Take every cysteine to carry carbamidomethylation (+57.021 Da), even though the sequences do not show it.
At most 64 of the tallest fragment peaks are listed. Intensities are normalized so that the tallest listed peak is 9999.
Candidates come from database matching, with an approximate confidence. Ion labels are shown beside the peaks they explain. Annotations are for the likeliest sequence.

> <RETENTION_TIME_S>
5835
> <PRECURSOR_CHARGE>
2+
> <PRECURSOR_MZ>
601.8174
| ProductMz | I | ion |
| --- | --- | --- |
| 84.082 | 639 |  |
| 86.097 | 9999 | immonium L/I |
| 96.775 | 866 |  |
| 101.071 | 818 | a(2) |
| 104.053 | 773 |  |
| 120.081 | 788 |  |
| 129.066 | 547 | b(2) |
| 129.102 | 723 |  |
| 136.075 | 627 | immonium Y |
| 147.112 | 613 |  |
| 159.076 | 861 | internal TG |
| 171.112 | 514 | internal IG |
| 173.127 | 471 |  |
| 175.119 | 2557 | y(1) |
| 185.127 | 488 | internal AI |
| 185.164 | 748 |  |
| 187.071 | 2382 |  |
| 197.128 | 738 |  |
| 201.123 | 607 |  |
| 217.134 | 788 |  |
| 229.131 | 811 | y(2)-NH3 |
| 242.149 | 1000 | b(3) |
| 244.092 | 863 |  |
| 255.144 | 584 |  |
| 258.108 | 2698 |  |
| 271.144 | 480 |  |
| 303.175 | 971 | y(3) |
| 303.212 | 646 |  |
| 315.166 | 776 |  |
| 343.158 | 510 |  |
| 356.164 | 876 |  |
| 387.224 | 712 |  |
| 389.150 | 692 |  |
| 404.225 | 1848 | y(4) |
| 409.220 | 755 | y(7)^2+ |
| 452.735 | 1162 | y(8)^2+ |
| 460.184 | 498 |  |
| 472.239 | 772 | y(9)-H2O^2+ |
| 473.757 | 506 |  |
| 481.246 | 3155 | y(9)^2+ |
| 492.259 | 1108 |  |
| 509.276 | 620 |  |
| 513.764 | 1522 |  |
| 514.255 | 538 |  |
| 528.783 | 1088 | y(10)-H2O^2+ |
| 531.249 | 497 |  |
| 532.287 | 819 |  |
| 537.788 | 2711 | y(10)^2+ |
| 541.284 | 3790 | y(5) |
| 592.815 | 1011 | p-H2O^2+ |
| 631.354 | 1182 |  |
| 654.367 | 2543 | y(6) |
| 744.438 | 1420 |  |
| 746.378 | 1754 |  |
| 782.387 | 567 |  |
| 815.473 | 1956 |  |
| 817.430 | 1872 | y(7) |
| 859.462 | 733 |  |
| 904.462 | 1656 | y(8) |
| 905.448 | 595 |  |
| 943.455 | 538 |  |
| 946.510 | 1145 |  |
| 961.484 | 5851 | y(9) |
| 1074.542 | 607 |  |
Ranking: {"GAIGSYIHTGAR": "99%"}
Chemical formula: C52H83N17O16 | Theoretical neutral mass: 1201.6204 Da | Precursor mass error: -0.1 ppm | Bonds covered: 9 of 11 | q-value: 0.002 | Cleavage: one end was not made by the enzyme | Order not fixed by the main ion series: G1-A2, G10-A11

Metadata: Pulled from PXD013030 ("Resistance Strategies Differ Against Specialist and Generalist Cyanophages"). Conditions of this sample: organism: Synechococcus; treatment: cyanophage infection. Proteins were subjected to digestion with trypsin. The mass spectrometer used was Q Exactive, with HCD as the fragmentation method.